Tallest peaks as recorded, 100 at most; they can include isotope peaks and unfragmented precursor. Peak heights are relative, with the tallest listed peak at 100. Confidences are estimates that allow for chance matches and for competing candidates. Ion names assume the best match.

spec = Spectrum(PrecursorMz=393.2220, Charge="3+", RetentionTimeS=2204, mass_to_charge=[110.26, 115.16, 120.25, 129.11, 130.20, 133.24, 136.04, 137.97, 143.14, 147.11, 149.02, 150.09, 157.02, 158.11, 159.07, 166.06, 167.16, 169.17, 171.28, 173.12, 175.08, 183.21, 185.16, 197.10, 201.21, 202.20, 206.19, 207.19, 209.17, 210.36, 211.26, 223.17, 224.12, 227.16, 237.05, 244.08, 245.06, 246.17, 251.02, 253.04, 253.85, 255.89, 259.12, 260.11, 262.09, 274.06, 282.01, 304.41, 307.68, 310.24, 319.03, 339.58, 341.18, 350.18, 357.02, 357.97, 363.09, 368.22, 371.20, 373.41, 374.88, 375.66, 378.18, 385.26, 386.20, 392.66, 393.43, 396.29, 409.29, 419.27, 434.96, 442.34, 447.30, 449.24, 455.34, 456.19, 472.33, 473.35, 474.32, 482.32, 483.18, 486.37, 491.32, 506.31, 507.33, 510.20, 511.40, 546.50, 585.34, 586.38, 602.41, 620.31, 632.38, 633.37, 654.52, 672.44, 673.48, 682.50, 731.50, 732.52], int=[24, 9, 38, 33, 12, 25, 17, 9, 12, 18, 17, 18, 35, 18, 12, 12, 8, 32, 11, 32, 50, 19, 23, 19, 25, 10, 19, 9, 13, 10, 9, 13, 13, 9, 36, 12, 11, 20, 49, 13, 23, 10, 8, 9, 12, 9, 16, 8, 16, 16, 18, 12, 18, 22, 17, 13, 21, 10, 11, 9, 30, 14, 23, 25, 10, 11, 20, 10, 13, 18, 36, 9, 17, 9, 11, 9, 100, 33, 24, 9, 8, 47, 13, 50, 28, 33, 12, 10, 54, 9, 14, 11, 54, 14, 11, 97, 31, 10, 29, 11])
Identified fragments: y1 +R (175.08), y2 +S (262.09), y4 +PL (472.33), y5 +C[Carbamidomethyl] (632.38), y6 +V (731.50), y7++ +H (434.96), y8++ +I (491.32), b2 +PV (197.10), b3 +I (310.24), b4 +H (447.30), b5 +V (546.50), a2 (169.17), y4 isotope (473.35), y5 isotope (633.37), y6 isotope (732.52)
Best hit: PVIHVC[Carbamidomethyl]PLSR
Confidence: 99%
Elemental formula: C52H88N16O13S
Theoretical neutral mass: 1176.6437 Da
Mass error: +0.4 ppm
Matched intensity: 22%
Bond coverage: 7 of 9
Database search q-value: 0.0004
Residues whose order the peaks leave open: P1-V2, P7-L8

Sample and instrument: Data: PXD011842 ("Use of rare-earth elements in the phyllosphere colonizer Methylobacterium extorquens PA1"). This sample is of Methylorubrum extorquens PA1 origin. The sample: strain: PA1; material: bacterial cells. The proteins had been digested by trypsin. Note that the data were acquired on Orbitrap Fusion with HCD fragmentation. Fragment m/z values are accurate only to about 0.5.